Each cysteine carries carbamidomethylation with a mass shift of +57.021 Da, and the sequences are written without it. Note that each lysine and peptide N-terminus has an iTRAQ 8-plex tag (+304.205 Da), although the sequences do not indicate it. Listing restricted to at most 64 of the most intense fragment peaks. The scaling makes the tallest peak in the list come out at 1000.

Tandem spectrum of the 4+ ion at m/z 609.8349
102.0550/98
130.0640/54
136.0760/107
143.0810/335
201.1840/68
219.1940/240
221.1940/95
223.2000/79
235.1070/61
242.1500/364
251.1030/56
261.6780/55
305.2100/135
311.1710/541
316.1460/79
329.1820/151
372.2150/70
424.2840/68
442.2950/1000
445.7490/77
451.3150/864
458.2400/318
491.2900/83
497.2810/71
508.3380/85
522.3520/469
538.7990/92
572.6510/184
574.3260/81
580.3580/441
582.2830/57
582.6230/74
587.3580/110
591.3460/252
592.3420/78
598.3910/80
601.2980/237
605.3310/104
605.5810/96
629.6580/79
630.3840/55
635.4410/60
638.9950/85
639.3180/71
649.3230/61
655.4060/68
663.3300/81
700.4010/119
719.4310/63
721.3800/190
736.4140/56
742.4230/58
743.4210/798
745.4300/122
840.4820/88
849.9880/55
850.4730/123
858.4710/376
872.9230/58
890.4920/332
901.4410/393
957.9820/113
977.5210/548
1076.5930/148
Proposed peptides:
  WTEPEHDRFLEGLAK | confident, 99%
PTMs: only the fixed ones | Calculated mass: 2435.3059 Da | Backbone bonds with an ion: 8 of 14 | Protein: Uncharacterized protein (PHATRDRAFT_49838, B7GC08) | Residues: 72-86 | Taxon: Phaeodactylum tricornutum | Order not shown by the fragments: P4-E5, H6-E11
Identified fragments:
102.0550 imm E
242.1500 internal-GLA
261.6780 y2++
305.2100 whole tag
451.3150 y1
491.2900 b1
497.2810 y10+++
522.3520 y2
572.6510 y12+++
574.3260 b2-H2O
582.2830 b11+++
582.6230 b11+++ M+1
592.3420 b2
601.2980 b12+++
605.3310 p-H2O++++
605.5810 p-NH3++++
635.4410 y3
638.9950 b13+++
721.3800 b3
736.4140 y10-H2O++
745.4300 y10++
858.4710 y12++
872.9230 b11++
901.4410 b12++
957.9820 b13++

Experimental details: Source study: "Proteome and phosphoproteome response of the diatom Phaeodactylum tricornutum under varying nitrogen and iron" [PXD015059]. The material is from Phaeodactylum tricornutum. Sample conditions: material: cells. Enzyme used for proteolysis: trypsin. Spectrometer: LTQ Orbitrap Velos.